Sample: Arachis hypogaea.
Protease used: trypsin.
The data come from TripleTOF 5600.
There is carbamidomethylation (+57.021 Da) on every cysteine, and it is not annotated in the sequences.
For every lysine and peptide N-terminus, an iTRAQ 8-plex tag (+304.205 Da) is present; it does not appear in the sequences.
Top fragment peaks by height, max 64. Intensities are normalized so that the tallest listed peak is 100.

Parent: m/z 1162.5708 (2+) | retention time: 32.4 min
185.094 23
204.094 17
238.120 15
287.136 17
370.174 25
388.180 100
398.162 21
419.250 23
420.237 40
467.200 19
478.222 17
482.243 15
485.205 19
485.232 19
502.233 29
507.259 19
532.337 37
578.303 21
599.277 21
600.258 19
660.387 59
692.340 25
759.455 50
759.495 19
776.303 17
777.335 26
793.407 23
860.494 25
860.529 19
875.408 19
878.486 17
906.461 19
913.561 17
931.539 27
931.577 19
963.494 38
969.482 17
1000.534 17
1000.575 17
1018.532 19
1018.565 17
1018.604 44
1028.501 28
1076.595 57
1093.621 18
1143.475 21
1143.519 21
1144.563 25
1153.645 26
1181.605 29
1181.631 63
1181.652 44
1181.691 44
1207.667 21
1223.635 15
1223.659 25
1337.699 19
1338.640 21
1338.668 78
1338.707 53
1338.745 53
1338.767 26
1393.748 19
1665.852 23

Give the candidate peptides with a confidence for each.
NLQVTASYPDGQSYQVSY (near certain)

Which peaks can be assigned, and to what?
| m/z | ion |
|---|---|
| 1143.475 | y_10 |
| 419.250 | b_1 |
| 532.337 | b_2 |
| 660.387 | b_3 |
| 759.455 | b_4 |
| 860.529 | b_5 |
| 931.539 | b_6 |
| 1018.565 | b_7 |
| 1181.652 | b_8 |
| 1393.748 | b_10 |
| 1665.852 | b_13 |
| 478.222 | y_4-H2O |
| 1000.575 | b_7-H2O |
| 1153.645 | a_8 |
| 398.162 | internal-PDGQ |